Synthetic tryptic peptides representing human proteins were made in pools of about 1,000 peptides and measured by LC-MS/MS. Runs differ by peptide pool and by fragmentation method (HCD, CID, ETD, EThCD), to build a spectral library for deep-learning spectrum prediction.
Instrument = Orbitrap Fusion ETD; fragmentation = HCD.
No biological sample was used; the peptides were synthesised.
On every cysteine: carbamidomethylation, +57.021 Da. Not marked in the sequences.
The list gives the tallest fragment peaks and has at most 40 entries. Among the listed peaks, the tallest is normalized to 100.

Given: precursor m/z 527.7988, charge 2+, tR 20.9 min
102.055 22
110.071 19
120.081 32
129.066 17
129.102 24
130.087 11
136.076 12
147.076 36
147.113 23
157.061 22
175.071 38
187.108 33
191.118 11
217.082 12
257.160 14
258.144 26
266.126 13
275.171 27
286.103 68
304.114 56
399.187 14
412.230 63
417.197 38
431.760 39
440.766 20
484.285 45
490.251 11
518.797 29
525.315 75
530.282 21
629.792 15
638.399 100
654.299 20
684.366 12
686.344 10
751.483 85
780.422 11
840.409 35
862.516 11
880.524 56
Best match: SSELLLHQK (confident)
Chemical formula: C46H79N13O15
Monoisotopic mass: 1053.5819 Da
Mass error: +1.1 ppm
Cleavages seen: 8 of 8
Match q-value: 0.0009
Neutral mass: 1053.583 Da
Peptide ends: one end was not made by the enzyme
Order not fixed by the main ion series: none
Annotation: {"102.055": "immonium E", "110.071": "immonium H", "129.102": "y(1)-H2O", "130.087": "y(1)-NH3", "147.076": "a(2)", "147.113": "y(1)", "157.061": "b(2)-H2O", "175.071": "b(2)", "217.082": "int. SE", "257.160": "y(2)-H2O", "258.144": "y(2)-NH3", "266.126": "int. HQ", "275.171": "y(2)", "286.103": "b(3)-H2O", "304.114": "b(3)", "399.187": "b(4)-H2O", "412.230": "y(3)", "417.197": "b(4)", "431.760": "y(7)-H2O²⁺", "440.766": "y(7)²⁺", "484.285": "y(8)²⁺", "518.797": "precursor-H2O²⁺", "525.315": "y(4)", "530.282": "b(5)", "638.399": "y(5)", "751.483": "y(6)", "780.422": "b(7)", "862.516": "y(7)-H2O", "880.524": "y(7)"}